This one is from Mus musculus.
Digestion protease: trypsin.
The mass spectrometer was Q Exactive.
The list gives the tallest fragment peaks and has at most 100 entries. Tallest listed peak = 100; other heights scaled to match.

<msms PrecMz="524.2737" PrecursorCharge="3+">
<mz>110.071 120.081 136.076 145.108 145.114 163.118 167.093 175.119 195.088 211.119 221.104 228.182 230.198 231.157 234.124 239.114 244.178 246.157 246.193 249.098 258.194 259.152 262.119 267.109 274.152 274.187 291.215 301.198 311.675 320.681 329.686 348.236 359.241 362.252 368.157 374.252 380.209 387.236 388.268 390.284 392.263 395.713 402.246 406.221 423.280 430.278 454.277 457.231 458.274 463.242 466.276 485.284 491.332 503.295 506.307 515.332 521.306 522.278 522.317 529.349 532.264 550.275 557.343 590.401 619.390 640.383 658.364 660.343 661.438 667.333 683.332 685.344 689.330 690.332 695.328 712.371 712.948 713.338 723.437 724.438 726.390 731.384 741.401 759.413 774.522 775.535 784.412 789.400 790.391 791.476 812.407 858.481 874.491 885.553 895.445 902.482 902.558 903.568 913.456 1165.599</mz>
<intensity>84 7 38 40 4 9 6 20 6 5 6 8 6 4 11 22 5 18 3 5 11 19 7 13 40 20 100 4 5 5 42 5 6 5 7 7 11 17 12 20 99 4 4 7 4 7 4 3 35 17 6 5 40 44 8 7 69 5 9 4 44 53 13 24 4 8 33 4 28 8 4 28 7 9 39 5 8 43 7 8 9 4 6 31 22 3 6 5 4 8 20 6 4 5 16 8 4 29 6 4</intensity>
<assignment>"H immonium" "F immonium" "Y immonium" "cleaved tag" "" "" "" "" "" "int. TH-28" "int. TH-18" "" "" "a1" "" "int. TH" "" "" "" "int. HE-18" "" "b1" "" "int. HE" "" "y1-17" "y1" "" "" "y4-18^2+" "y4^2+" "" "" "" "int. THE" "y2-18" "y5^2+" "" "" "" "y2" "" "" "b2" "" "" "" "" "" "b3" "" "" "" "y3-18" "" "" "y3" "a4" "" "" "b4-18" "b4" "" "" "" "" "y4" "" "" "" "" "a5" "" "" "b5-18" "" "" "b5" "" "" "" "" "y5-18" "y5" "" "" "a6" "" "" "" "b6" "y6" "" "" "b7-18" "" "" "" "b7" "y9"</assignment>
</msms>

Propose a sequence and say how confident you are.
[iTRAQ4plex]-NFGSYVTHETK[iTRAQ4plex]
Estimated confidence: 99%